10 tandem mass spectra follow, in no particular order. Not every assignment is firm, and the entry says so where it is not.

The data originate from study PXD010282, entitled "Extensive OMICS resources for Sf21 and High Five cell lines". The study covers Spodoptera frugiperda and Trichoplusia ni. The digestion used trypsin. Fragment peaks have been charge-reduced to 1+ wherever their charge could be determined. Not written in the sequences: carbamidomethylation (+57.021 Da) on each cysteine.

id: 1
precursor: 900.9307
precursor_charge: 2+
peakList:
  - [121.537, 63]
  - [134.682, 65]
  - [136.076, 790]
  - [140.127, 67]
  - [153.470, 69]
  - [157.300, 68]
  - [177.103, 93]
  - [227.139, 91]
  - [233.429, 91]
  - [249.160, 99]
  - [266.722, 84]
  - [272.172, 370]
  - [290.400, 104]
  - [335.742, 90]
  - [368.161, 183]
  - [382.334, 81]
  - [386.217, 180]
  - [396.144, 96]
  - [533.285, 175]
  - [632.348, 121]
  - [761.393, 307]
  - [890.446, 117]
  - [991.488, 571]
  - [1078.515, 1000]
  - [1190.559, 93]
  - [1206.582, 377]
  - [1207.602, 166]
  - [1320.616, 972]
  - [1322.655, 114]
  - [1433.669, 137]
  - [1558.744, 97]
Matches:
- GFYLNQSTEEVFNPR [firm, 99%]
Modifications: none
Share of listed intensity explained: 76%
Order not shown by the fragments: G1-Y3, P14-R15
Ion assignments:
y2+: 272.172
y3+: 386.217
y4+: 533.285
y5+: 632.348
y6+: 761.393
y7+: 890.446
y8+: 991.488
y9+: 1078.515
y10+: 1206.582
y11+: 1320.616
b3+: 368.161
a2+: 177.103
immonium Y: 136.076

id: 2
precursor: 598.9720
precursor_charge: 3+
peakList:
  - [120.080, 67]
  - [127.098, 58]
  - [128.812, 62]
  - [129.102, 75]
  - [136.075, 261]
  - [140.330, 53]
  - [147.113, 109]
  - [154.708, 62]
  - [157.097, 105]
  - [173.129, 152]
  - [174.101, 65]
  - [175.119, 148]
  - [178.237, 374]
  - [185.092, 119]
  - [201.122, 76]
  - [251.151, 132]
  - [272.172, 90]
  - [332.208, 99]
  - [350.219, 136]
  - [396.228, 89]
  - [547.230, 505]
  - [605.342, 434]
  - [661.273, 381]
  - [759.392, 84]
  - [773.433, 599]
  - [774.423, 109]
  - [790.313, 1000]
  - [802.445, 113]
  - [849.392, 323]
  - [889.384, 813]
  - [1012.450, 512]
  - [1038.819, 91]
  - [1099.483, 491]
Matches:
- HLVPASVSLVENPCDR isolated at M+2 [firm, 99%]
Modifications: only the fixed ones
Share of listed intensity explained: 59%
Order not shown by the fragments: H1-L2, P4-S6, V7-S8, P13-D15
Ion assignments:
y1+: 175.119
y4+: 547.230
y5+: 661.273
y6+: 790.313
y7+: 889.384
b2+: 251.151
b3+: 350.219
b6+: 605.342
b8++: 396.228
b3-H2O+: 332.208
b8-H2O+: 773.433
int. SL-CO: 173.129
int. SL: 201.122

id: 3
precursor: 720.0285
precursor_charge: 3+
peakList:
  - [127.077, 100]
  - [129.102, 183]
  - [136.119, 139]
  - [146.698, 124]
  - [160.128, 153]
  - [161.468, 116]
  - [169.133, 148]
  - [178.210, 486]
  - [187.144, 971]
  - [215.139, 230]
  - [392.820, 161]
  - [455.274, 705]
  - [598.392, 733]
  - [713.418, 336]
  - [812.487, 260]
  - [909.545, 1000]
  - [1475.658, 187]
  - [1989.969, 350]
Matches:
- KAEESQQSSEGSPVDPVAIAK isolated at M+1 [tentative, 60%]
Ion assignments:
y6+: 598.392
y7+: 713.418
y8+: 812.487
y9+: 909.545
y9++: 455.274
y1-H2O+: 129.102

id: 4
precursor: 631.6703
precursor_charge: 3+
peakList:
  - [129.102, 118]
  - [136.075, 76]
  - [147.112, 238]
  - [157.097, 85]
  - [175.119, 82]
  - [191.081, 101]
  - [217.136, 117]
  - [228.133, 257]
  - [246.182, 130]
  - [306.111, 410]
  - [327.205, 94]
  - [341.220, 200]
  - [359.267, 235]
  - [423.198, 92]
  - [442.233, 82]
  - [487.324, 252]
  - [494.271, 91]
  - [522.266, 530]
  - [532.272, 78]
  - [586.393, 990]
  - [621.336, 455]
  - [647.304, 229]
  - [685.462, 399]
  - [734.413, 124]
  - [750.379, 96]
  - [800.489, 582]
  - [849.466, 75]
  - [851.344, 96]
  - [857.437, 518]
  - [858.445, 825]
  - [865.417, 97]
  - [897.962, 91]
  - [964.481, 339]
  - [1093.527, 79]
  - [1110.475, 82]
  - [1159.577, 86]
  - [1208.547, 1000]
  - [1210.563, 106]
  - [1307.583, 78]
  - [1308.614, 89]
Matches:
- VGIDHVLS(fo)DEDVVQIVK [good, 85%]
Modifications: formylation on S8
Share of listed intensity explained: 67%
Order not shown by the fragments: V1-G2, I3-H5, S8-D9
Ion assignments:
y1+: 147.112
y2+: 246.182
y3+: 359.267
y4+: 487.324
y5+: 586.393
y6+: 685.462
y7+: 800.489
y10+: 1159.577
b2+: 157.097
b5+: 522.266
b6+: 621.336
b7+: 734.413
b9+: 964.481
b10+: 1093.527
b11+: 1208.547
a2+: 129.102
a5+: 494.271
int. VQ: 228.133
int. VVQ: 327.205
int. VQI: 341.220
int. GIDH: 423.198
int. DVVQ: 442.233

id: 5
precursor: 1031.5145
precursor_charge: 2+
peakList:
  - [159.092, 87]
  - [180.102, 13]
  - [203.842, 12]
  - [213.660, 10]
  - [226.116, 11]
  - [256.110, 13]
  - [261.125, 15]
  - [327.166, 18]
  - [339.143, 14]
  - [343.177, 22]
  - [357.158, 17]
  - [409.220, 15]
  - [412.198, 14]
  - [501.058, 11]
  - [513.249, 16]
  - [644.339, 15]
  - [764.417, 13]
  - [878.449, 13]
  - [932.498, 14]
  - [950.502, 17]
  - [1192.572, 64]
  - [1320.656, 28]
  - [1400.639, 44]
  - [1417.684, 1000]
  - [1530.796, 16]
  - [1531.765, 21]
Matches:
- GVWSTLPQNEANLNQAYR isolated at M+1 [good, 90%]
Modifications: none
Share of listed intensity explained: 81%
Order not shown by the fragments: G1-W3, S4-L6, P7-Q8, N9-A11, N12-Q15, A16-R18
Ion assignments:
y3+: 409.220
y7+: 878.449
y10+: 1192.572
y12+: 1417.684
b3+: 343.177
b6+: 644.339
b4-H2O+: 412.198
b5-H2O+: 513.249
immonium W: 159.092

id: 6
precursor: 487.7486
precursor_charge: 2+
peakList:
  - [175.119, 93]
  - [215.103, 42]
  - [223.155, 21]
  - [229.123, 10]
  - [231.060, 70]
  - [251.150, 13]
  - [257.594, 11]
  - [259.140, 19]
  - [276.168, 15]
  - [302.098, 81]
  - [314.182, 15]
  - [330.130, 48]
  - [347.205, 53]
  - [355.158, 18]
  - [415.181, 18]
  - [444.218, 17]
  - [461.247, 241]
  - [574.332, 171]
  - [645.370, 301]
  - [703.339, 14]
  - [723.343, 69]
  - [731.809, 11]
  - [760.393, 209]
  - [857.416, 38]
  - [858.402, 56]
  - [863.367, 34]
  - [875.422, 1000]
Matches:
- VN(deam)DALNATR [firm, 99%]
Modifications: deamidation on N2
Share of listed intensity explained: 92%
Order not shown by the fragments: none
Ion assignments:
y1+: 175.119
y2+: 276.168
y3+: 347.205
y4+: 461.247
y5+: 574.332
y6+: 645.370
y7+: 760.393
y8+: 875.422
b2+: 215.103
b3+: 330.130
y2-NH3+: 259.140
y4-NH3+: 444.218
y6-H2O++: 314.182
y8-H2O+: 857.416
y8-NH3+: 858.402
int. N(deam)D: 231.060
int. N(deam)DA: 302.098
int. N(deam)DAL: 415.181

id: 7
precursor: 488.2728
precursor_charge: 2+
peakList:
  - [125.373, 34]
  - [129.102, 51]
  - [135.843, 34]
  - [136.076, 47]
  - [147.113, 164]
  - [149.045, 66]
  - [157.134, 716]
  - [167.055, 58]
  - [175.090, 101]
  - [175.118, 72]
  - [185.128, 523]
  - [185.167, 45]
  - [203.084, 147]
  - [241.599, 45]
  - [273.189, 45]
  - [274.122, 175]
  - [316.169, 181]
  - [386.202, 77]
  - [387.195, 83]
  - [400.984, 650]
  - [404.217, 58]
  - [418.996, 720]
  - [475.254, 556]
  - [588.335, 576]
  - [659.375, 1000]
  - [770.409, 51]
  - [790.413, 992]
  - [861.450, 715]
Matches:
- LAMALAQEK isolated at M+1 [firm, 99%]
Modifications: none
Share of listed intensity explained: 77%
Order not shown by the fragments: Q7-E8
Ion assignments:
y1+: 147.113
y3+: 404.217
y4+: 475.254
y5+: 588.335
y6+: 659.375
y7+: 790.413
y8+: 861.450
b2+: 185.128
b3+: 316.169
y1-H2O+: 129.102
y3-H2O+: 386.202
y7-NH3++: 387.195
a2+: 157.134
int. AM-CO: 175.090
int. AM: 203.084
int. AMA: 274.122

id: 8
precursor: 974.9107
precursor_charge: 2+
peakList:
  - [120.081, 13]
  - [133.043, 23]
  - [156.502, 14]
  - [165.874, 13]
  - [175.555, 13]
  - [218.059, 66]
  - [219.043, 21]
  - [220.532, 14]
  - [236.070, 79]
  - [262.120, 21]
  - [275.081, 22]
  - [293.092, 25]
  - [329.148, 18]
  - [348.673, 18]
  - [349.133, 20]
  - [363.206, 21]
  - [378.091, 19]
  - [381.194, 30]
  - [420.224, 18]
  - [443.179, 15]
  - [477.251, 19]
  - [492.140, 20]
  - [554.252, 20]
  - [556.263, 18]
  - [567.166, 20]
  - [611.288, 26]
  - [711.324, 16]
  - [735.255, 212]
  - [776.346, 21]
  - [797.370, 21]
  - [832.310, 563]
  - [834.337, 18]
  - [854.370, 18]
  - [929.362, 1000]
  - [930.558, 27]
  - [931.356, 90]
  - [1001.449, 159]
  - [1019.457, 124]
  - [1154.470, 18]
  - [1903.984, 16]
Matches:
- FGGFGPSGSGPAPPPAGGCGCG isolated at M+1 [good, 90%]
Modifications: only the fixed ones
Share of listed intensity explained: 83%
Order not shown by the fragments: F1-G3, F4-S9, G10-A12, P15-A16, G17-C19, C21-G22
Ion assignments:
y2+: 236.070
y3+: 293.092
y6+: 567.166
y8+: 735.255
y9+: 832.310
y10+: 929.362
y13+: 1154.470
b3+: 262.120
b12+: 1019.457
y2-H2O+: 218.059
y3-H2O+: 275.081
b12-H2O+: 1001.449
int. PSGS: 329.148
int. PAPP: 363.206
int. CGC: 378.091
int. PPPAG: 420.224
immonium F: 120.081
immonium C(cam): 133.043

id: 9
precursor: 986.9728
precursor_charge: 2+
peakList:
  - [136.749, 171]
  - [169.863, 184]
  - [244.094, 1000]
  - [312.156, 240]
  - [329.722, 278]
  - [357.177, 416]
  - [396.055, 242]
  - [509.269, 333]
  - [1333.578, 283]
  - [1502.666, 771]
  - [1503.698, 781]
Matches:
- GDALLGLDMYDDAIQSFK isolated at M+1 [tentative, 40%]
- GDALLGLDM(ox)FDDAIQSFK isolated at M+1 [speculative, 20%]
Ion assignments under the best match:
y4+: 509.269
y13+: 1502.666
b3+: 244.094
b4+: 357.177

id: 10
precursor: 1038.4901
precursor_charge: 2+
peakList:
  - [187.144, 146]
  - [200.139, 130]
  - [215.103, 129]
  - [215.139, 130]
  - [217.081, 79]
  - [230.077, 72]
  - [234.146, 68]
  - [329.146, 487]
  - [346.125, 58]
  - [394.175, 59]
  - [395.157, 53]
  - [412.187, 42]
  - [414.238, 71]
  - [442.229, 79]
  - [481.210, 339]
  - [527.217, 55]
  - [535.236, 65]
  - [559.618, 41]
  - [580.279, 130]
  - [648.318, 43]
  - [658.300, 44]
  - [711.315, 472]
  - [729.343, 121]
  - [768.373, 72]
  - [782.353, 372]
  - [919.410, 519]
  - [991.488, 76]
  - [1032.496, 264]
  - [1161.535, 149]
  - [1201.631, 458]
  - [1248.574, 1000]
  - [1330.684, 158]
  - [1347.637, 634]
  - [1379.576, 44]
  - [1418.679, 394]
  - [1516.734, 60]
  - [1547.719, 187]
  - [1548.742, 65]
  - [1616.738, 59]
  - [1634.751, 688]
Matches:
- VDNLSEAVSEIHAMVSCSK [firm, 99%]
Modifications: only the fixed ones
Share of listed intensity explained: 79%
Order not shown by the fragments: V1-D2, S18-K19
Ion assignments:
y2+: 234.146
y3+: 394.175
y4+: 481.210
y5+: 580.279
y6+: 711.315
y7+: 782.353
y8+: 919.410
y9+: 1032.496
y10+: 1161.535
y11+: 1248.574
y12+: 1347.637
y13+: 1418.679
y14+: 1547.719
y15+: 1634.751
b2+: 215.103
b3+: 329.146
b4+: 442.229
b6+: 658.300
b7+: 729.343
y15-H2O+: 1616.738
a4+: 414.238
int. SE: 217.081
int. DN: 230.077